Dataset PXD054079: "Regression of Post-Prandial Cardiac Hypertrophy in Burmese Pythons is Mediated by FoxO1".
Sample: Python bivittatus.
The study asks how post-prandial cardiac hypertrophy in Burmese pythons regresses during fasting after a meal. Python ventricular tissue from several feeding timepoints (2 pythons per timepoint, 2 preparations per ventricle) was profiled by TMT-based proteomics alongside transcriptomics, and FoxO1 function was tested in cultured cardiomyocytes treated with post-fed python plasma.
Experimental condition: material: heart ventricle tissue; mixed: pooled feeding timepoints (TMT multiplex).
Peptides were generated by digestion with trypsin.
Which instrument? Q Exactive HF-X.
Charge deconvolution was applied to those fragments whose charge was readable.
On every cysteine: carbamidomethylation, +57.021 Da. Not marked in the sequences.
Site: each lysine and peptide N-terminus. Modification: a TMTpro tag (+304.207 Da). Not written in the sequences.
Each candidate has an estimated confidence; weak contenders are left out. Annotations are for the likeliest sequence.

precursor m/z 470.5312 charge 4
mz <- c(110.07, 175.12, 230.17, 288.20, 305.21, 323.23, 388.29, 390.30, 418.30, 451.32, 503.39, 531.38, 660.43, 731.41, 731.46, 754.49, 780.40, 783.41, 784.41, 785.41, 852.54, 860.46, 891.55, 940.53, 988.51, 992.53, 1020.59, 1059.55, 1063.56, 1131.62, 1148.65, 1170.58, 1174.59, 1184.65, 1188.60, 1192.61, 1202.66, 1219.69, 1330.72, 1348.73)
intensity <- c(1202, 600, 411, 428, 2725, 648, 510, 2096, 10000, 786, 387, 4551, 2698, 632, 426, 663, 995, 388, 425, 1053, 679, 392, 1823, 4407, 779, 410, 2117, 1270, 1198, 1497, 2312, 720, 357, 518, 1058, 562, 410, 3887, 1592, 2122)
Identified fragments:
451.32  y1 +K
754.49  y3 +FR
891.55  y4 +H
1020.59  y5 +E
1148.65  y6 +Q
1219.69  y7 +A
1348.73  y8 +E
731.41  y9++ +L
418.30  b1 +L
531.38  b2 +L
660.43  b3 +E
731.46  b4 +A
1131.62  y6-NH3
1202.66  y7-NH3
1330.72  y8-H2O
390.30  a1
503.39  a2
110.07  Imm-H
305.21  whole tag
Likeliest peptide: LLEAQEHFRK (confident)
Modified residues: only the fixed ones
Elemental formula: C73[13C]14H141N19[15N]4O22
Share of listed intensity explained: 70%
Protein match: Spectrin alpha chain, non-erythrocytic 1 (SPTAN1, A0A9F2WB58)
Location: 2096-2105
Organism: Python bivittatus